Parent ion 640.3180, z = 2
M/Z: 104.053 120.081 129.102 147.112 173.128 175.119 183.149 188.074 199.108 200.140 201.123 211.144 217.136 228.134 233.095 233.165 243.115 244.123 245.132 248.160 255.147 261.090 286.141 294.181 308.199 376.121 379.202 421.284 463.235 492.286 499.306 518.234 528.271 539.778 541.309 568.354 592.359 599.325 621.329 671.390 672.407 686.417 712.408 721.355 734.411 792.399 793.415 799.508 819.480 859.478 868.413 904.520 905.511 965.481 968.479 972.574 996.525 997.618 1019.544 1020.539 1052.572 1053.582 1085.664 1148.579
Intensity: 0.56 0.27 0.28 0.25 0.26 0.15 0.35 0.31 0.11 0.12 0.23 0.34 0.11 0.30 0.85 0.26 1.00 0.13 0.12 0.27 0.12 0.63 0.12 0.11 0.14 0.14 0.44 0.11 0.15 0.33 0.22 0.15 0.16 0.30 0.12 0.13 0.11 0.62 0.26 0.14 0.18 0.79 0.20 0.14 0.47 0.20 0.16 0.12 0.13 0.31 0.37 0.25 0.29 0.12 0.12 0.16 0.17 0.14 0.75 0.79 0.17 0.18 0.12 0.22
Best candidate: MEDGLLEIMTK
Posterior probability: 99%
Lower-ranked matches: none
Modified residues: none | Chemical formula: C54H94N12O19S2 | Calculated mass: 1278.6200 Da | Precursor error: +1.2 ppm | Intensity explained: 40% | Backbone bonds with an ion: 9 of 10 | Residues whose order the peaks leave open: G4-L5
Labelled peaks: 104.05: M immonium, 129.10: y1-H2O, 147.11: y1, 233.10: a2, 248.16: y2, 261.09: b2, 286.14: internal DGL, 376.12: b3, 379.20: y3, 492.29: y4, 621.33: y5, 734.41: y6, 904.52: y8, 905.51: y8 13C, 1019.54: y9, 1020.54: y9 13C, 1148.58: y10

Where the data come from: Recorded for this sample: run type: standard; material: synthetic tryptic peptide pool. Precursors were fragmented using HCD; instrument: Orbitrap Fusion ETD. Material: synthetic peptides.